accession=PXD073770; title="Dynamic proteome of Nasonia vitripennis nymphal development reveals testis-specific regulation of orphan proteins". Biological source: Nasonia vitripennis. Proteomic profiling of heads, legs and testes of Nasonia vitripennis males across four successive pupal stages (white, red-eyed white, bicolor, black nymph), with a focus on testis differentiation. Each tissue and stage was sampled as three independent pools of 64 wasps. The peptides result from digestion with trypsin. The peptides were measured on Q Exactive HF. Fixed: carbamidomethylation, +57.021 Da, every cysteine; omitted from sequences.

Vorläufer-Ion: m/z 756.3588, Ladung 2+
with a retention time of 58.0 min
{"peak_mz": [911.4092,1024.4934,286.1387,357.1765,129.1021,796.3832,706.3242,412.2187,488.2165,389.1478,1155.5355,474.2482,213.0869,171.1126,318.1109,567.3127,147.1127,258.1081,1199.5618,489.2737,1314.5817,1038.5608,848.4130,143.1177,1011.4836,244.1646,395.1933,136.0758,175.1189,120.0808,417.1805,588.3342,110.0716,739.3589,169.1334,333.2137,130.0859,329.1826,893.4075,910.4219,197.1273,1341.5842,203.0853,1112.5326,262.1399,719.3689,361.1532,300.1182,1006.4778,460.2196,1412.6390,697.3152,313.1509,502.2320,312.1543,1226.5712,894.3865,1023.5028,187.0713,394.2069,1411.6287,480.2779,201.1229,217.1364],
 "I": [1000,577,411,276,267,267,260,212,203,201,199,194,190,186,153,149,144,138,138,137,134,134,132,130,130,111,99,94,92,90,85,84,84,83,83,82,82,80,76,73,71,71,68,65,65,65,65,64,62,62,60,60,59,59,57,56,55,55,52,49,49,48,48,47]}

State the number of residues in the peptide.
15 residues.

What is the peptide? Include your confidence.
VADAMIN[Deamidated]GGDSFSVK (very high)

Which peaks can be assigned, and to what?
120.0808 -> immonium F, 129.1021 -> y1-H2O+, 130.0859 -> y1-NH3+, 143.1177 -> a2+, 147.1127 -> y1+, 171.1126 -> b2+, 187.0713 -> AD internal, 203.0853 -> AM internal, 258.1081 -> ADA internal, 286.1387 -> b3+, 318.1109 -> DAM internal, 329.1826 -> a4+, 333.2137 -> y3+, 357.1765 -> b4+, 389.1478 -> ADAM internal, 417.1805 -> MIN[Deamidated]G internal, 460.2196 -> a5+, 480.2779 -> y4+, 488.2165 -> b5+, 567.3127 -> y5+, 739.3589 -> y7+, 796.3832 -> y8+, 893.4075 -> y9-H2O+, 894.3865 -> y9-NH3+, 911.4092 -> y9+, 1006.4778 -> y10-H2O+, 1024.4934 -> y10+, 1155.5355 -> y11+, 1226.5712 -> y12+, 1412.6390 -> y14+

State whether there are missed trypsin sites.
No.

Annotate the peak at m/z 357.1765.
mz=357.1765; ion=b4+; description=the first 4 residues (VADA), charge 1+

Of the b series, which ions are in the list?
b2, b3, b4 and b5.

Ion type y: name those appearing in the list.
y1, y3, y4, y5, y7, y8, y9, y10, y11, y12 and y14.